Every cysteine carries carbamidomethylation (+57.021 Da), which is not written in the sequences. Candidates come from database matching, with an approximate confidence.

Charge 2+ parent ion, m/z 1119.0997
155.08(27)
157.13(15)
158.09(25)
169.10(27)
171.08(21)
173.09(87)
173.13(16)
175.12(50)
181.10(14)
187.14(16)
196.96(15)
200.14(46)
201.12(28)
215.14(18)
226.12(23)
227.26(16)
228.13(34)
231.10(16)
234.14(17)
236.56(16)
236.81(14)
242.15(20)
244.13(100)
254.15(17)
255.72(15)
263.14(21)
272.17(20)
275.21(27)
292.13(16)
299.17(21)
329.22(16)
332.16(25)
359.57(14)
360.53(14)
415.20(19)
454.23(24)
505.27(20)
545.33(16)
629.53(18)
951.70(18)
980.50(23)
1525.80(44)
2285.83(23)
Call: TAAINIQPAYLTGAYAIDDKK
Estimated probability: 85%
PTMs: none | Elemental formula: C101H161N25O32 | Theoretical neutral mass: 2236.1739 Da | Precursor error: +4.9 ppm | Intensity explained: 41% | Bond coverage: 6 of 20 | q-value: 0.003
What each peak is:
155.08(27) <b2-H2O>
157.13(15) <n/a>
158.09(25) <n/a>
169.10(27) <n/a>
171.08(21) <n/a>
173.09(87) <b2>
173.13(16) <n/a>
175.12(50) <n/a>
181.10(14) <n/a>
187.14(16) <n/a>
196.96(15) <n/a>
200.14(46) <n/a>
201.12(28) <n/a>
215.14(18) <n/a>
226.12(23) <b3-H2O>
227.26(16) <n/a>
228.13(34) <n/a>
231.10(16) <n/a>
234.14(17) <n/a>
236.56(16) <n/a>
236.81(14) <n/a>
242.15(20) <n/a>
244.13(100) <b3>
254.15(17) <n/a>
255.72(15) <n/a>
263.14(21) <n/a>
272.17(20) <n/a>
275.21(27) <y2>
292.13(16) <int(GAY)>
299.17(21) <int(AIN)>
329.22(16) <n/a>
332.16(25) <int(PAY)>
359.57(14) <n/a>
360.53(14) <n/a>
415.20(19) <n/a>
454.23(24) <b5-NH3>
505.27(20) <y4>
545.33(16) <n/a>
629.53(18) <n/a>
951.70(18) <n/a>
980.50(23) <y9>
1525.80(44) <y14>
2285.83(23) <n/a>

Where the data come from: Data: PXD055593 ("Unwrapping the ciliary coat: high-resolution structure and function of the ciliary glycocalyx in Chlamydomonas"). Sample from Chlamydomonas reinhardtii. Recorded for this sample: strain: M32; genotype: wild type; material: isolated cilia. The peptides result from digestion with trypsin. The fragmentation method was HCD, and the measurements were made on Q Exactive HF.